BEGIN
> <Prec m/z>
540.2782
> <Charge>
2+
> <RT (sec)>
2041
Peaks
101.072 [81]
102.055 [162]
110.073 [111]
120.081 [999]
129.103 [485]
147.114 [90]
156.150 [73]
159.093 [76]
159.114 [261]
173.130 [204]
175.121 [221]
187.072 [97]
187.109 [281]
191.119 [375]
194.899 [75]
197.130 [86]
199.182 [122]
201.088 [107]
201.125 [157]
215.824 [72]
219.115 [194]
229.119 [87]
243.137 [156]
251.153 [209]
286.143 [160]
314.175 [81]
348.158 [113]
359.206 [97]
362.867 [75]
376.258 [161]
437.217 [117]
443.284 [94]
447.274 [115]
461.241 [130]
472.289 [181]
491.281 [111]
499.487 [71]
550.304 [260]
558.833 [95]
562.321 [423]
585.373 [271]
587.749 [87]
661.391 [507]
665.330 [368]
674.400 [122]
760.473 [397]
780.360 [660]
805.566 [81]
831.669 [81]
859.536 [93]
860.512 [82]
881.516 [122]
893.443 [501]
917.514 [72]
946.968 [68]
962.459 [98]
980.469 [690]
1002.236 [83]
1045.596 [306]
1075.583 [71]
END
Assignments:
175.12,y1
437.22,y3
550.30,y4
665.33,y5
780.36,y6
893.44,y7
980.47,y8
187.11,b2
962.46,y8-H2O
159.11,a2
120.08,imm. F
Rank 1: VSLDDLFDR
Probability: 0.99
Monoisotopic mass: 1078.5295 Da; Error: +11.4 ppm; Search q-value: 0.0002; Order not shown by the fragments: F7-D8
Likely interfering peptide: FAELLGEVVVADTKK (3+, m/z 540.31): y1 147.11, b2 219.12, b3 348.16, y3 376.26, b4 461.24, y5 562.32, y6 661.39, y8 859.54, y10 1045.60

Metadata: Sample source (organism): Acididesulfobacillus acetoxydans. Conditions of this sample: strain: DSM 29876; material: cells; medium: anoxic basal medium with glycerol and yeast extract; time: mid-exponential phase; treatment: nitrate as electron acceptor (20 mM nitrate). For digestion, trypsin was used. Fragmentation: HCD; instrument: Orbitrap Exploris 480.